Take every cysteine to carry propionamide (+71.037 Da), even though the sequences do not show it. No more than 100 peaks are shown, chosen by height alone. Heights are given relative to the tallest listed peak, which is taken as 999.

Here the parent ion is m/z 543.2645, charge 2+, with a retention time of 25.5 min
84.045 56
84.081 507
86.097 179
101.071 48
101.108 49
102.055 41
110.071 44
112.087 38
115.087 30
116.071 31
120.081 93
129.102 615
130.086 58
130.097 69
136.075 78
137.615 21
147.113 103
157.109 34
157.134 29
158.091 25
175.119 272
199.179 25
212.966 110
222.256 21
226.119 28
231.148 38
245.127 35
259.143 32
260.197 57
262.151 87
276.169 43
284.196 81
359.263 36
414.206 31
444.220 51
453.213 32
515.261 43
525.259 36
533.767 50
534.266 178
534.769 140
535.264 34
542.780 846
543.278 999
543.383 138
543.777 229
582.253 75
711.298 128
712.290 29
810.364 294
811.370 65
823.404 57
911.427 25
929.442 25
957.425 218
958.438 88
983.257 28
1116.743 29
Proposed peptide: KFVEEYDR, 99%
Modifications: none; Elemental formula: C49H72N12O16; Precursor error: -4.1 ppm; Explained intensity: 35%; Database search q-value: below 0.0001; Protein: Angiotensin-converting enzyme (ACE, P12820); Protein positions: 651-658
Fragment assignments: 175.119: y1; 453.213: y3; 582.253: y4; 711.298: y5; 810.364: y6; 957.425: y7; 276.169: b2; 911.427: b7; 157.109: y1-H2O; 158.091: y1-NH3; 259.143: b2-NH3; 101.108: a1; 534.266: prec-H2O^2; 84.045: imm E-H2O; 84.081: imm K-NH3; 102.055: imm E; 112.087: imm R-NH3; 120.081: imm F; 136.075: imm Y; 534.769: prec-H2O^2+i; 811.370: y6+i

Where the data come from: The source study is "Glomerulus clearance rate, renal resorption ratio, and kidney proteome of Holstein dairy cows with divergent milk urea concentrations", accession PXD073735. Species sampled: Bos taurus. Experimental condition: strain: German Holstein; material: kidney cortex and medulla; medium: total mixed ration, 15% crude protein. Digestion protease: trypsin. MS instrument: Q Exactive HF.